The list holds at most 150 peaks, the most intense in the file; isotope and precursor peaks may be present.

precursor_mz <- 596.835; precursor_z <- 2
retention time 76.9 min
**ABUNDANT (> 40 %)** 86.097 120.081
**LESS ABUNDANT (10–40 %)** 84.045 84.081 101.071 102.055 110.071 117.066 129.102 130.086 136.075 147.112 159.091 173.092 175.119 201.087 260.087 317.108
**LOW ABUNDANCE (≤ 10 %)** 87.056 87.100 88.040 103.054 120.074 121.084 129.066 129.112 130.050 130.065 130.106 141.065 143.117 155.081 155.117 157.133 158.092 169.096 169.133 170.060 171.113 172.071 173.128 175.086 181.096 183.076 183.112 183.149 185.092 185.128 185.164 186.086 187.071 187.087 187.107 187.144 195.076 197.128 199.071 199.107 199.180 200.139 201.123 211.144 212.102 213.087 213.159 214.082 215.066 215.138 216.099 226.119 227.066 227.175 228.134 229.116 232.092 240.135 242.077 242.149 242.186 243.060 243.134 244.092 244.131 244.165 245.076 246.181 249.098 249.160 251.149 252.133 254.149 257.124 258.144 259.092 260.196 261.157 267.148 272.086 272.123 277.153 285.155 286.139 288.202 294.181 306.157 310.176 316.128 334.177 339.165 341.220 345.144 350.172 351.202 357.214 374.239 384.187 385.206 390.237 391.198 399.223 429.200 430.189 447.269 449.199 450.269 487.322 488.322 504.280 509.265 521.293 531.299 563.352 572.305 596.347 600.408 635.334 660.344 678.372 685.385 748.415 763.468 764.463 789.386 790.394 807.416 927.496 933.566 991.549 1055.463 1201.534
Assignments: 147.112 y1, 260.196 y2, 374.239 y3, 487.322 y4, 600.408 y5, 763.468 y6, 933.566 y8, 260.087 b2, 317.108 b3, 430.189 b4, 129.102 y1-H2O, 130.086 y1-NH3, 242.186 y2-H2O, 357.214 y3-NH3, 242.077 b2-H2O, 117.066 a1, 232.092 a2, 286.139 internal DGI, 334.177 internal GIY, 341.220 internal IIN, 390.237 internal IYI, 449.199 internal DGIY, 504.280 internal YIIN, 84.081 immonium K-NH3, 86.097 immonium L/I, 87.056 immonium N, 88.040 immonium D, 136.075 immonium Y, 87.100 immonium L/I M+1, 488.322 y4 M+1
Proposed peptide: [Carbamidomethyl]-SDGIYIINLK - likely
Precursor neutral mass: 1191.655 Da

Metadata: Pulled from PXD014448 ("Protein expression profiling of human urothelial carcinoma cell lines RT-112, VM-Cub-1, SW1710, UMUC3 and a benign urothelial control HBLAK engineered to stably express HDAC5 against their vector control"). Sample origin: Homo sapiens. Conditions of this sample: strain: UM-UC-3; material: cultured cells; genotype: HDAC5 overexpression (lentiviral); health: urothelial carcinoma; medium: DMEM GlutaMAX with 10% fetal calf serum. Digested with trypsin. Acquisition: HCD on Q Exactive.